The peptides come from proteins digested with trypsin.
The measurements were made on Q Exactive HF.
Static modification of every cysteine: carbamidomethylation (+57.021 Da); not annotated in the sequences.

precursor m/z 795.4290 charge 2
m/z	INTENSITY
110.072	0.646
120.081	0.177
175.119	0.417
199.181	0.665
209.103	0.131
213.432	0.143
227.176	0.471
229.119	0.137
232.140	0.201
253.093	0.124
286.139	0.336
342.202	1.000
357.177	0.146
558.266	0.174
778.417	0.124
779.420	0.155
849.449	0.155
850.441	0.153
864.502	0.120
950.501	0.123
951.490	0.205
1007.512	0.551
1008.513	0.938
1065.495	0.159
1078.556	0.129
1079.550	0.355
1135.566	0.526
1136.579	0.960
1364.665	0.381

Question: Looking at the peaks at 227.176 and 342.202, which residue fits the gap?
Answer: For a gap of 115.026, the match is aspartate (D), with residue mass 115.027.

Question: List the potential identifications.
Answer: ILDLGAGTASSSASLAR
Assignment confidence: secure, 99%

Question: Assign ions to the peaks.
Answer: y1 175.119 | y8 778.417 | y9 849.449 | y10 950.501 | y11 1007.512 | y12 1078.556 | y13 1135.566 | b2 227.176 | b3 342.202 | a2 199.181 | internal-LD 229.119 | internal-DLG 286.139 | internal-DLGA 357.177

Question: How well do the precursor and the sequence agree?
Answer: Computed m/z 795.4283, giving +0.9 ppm error.

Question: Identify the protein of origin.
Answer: Demethylmenaquinone methyltransferase (menG, A0AAD3X311, Microbacterium maritypicum), residues 60 to 76 (other genes whose proteins hold it: 1).